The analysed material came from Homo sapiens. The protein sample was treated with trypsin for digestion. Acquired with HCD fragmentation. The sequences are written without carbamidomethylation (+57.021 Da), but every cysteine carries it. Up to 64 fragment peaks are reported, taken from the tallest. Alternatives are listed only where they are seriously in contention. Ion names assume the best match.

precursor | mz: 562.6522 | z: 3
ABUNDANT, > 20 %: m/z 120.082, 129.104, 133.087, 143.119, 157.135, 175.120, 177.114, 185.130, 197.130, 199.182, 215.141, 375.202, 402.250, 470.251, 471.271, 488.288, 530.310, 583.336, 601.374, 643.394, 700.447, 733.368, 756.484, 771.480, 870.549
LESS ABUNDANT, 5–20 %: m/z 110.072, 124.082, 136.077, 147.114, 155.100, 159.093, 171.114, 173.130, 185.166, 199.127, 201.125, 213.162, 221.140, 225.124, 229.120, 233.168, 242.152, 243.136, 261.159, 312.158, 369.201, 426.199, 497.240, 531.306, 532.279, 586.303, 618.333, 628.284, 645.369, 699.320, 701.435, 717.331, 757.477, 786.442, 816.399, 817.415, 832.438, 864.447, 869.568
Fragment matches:
y1-H2O: 129.10
y1: 147.11
a2: 215.14
b2-H2O: 225.12
b2: 243.14
y2: 261.16
b3-H2O: 312.16
y3: 375.20
b5-H2O: 426.20
y4: 488.29
b6-H2O: 497.24
y5: 601.37
b7-H2O: 628.28
b8-H2O: 699.32
y6: 700.45
b8: 717.33
y7: 771.48
b9: 816.40
y8: 870.55
Proposed peptides:
- EISGGAMAVVAVLLNNK | 0.99
Modified residues: none
Theoretical neutral mass: 1684.9182 Da
Precursor mass error: +9.8 ppm
Explained intensity: 26%
Cleavages seen: 10 of 16
Source protein: TGF-beta-activated kinase 1 and MAP3K7-binding protein 1 (TAB1, Q15750)
Residues: 161-177
Residues the ladder does not order: E1-I2, S3-A8